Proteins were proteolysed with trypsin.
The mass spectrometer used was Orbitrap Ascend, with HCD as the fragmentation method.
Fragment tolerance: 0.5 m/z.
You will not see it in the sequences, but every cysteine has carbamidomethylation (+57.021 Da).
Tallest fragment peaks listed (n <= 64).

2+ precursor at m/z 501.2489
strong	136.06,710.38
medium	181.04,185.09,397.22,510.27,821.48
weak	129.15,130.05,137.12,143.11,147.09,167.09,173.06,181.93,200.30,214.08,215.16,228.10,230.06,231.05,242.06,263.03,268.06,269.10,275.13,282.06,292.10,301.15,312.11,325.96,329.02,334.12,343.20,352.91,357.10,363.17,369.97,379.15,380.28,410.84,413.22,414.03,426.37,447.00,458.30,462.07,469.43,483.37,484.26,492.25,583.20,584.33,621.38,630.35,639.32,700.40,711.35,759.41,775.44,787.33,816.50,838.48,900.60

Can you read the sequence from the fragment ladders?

Precursor m/z = 501.2489, charge = 2+, neutral mass = 1000.483 Da.

y series, read from the C-terminus, starting from water plus a proton (19.018):
y(n) 185.09: +166.07 = unidentified residues
y(n) 397.22: +212.13 = a gap, perhaps D + P, or L/I + V
y(n) 510.27: +113.05 = L/I
y(n) 639.32: +129.05 = E
y(n) 710.38: +71.06 = A
y(n) 838.48: +128.10 = K/Q
Last y -> MH+ (whole peptide): 163.01 = Y

Series: b; read from: N-terminus; start: a proton (1.007):
b2 292.10: +291.09 = a gap, perhaps C(+57.02) + M, or K/Q + Y
b3 363.17: +71.07 = A

These steps get as far as Y(K/Q)AEL[212.13][166.07], leaving the gaps open. L stands for leucine or isoleucine, which have the same mass.

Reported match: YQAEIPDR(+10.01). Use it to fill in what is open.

The gap of 212.13 is PD, calculated 212.080.
The gap of 166.07 is R(+10.01), calculated 166.109.
The peptide's calculated mass is 1000.485 Da.

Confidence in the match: very strong, 99%
Peak annotations: 185.09 [y1], 397.22 [y3], 510.27 [y4], 639.32 [y5], 710.38 [y6], 838.48 [y7], 292.10 [b2], 363.17 [b3], 167.09 [y1-H2O], 379.15 [y3-H2O], 621.38 [y5-H2O], 821.48 [y7-NH3], 410.84 [y7-H2O++], 275.13 [b2-NH3], 380.28 [y3-H2O 13C], 711.35 [y6 13C]